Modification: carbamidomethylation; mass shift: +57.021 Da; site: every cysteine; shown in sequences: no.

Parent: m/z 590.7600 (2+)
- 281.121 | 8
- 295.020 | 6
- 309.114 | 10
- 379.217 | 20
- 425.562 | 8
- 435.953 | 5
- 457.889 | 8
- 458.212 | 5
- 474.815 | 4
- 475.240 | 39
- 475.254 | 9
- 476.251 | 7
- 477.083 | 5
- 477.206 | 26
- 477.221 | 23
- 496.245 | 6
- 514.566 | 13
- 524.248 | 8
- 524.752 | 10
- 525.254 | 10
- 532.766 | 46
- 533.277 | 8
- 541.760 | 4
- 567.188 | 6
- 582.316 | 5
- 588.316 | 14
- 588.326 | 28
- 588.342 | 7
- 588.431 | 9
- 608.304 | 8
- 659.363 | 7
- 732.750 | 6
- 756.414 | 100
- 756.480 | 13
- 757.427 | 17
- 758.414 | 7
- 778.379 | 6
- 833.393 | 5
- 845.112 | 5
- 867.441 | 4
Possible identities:
#1 ES(+79.97)QPAIWNR, 0.99
Modifications: phosphorylation on S2
Chemical formula: C48H74N15O18P
Error: -1.6 ppm
Share of listed intensity explained: 36%
Cleavages seen: 4 of 8
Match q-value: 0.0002
Protein: Mediator of DNA damage checkpoint protein 1 (MDC1, Q14676)
Organism: Homo sapiens
Peak assignments:
- y3-NH3, 458.212
- y3, 475.240
- y4, 588.326
- b6-H3PO4, 608.304
- y5, 659.363
- y6, 756.414
- y7-NH3, 867.441

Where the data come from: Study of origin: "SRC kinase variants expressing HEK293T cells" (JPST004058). Source organism: Homo sapiens. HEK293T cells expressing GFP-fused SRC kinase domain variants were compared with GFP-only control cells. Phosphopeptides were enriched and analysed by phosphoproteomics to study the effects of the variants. Conditions of this sample: strain: HEK293T; material: cell lysate; extract: TiO2 phosphopeptide enrichment. Digestion protease: trypsin.